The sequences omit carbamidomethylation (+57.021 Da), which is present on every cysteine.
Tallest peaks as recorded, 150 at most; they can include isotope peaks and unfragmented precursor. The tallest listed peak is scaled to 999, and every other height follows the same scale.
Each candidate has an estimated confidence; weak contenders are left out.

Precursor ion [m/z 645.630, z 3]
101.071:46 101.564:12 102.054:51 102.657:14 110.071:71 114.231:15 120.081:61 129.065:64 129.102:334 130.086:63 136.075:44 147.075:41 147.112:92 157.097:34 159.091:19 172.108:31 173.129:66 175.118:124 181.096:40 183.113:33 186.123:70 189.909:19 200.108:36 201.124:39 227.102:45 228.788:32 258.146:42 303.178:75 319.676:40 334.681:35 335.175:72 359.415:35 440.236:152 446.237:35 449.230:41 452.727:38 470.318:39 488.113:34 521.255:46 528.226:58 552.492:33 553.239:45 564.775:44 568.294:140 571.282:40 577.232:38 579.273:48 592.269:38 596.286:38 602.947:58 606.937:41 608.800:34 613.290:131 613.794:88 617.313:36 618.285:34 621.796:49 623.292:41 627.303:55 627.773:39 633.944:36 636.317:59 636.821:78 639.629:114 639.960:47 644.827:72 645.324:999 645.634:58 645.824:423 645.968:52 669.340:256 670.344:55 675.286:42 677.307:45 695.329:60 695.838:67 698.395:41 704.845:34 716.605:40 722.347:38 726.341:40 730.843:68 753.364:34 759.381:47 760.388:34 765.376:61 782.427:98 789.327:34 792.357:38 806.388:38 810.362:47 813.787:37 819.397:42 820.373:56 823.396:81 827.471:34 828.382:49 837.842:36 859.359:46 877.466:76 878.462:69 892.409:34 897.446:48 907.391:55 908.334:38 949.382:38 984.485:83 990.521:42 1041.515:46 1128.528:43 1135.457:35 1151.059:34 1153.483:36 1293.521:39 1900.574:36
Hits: {"ECGKAFNSGSDLTQHQR": "near certain, 99%"}
Mods: only the fixed ones
Elemental formula: C78H123N27O29S
Calculated monoisotopic mass: 1933.8701 Da
Intensity explained: 34%
Order not shown by the fragments: E1-C2, G3-K4
Peaks accounted for: imm. Q at 101.071, a1 at 102.054, imm. H at 110.071, imm. F at 120.081, y1 at 175.118, y2 at 303.178, y5++ at 335.175, y3 at 440.236, y7++ at 449.230, y9++ at 521.255, b5-H2O at 528.226, y10++ at 564.775, y4 at 568.294, b11++ at 577.232, y11-NH3++ at 613.290, y11-NH3++ 13C at 613.794, y11++ at 621.796, precursor-H2O+++ at 639.629, precursor-H2O+++ 13C at 639.960, precursor+++ at 645.634, precursor+++ 13C at 645.968, y5 at 669.340, y5 13C at 670.344, b6-H2O at 675.286, y12++ at 695.329, y13-NH3++ at 722.347, y13++ at 730.843, y6 at 782.427, b7-H2O at 789.327, y15++ at 823.396, y7 at 897.446, y8 at 984.485, y9 at 1041.515, y10 at 1128.528, b11-H2O at 1135.457

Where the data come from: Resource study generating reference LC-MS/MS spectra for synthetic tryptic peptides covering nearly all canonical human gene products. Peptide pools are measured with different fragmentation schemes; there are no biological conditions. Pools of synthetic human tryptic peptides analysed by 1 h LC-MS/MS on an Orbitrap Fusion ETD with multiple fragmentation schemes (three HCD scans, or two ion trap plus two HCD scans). Sample details: run type: standard. Fragmentation was done with HCD. Source: synthetic peptides.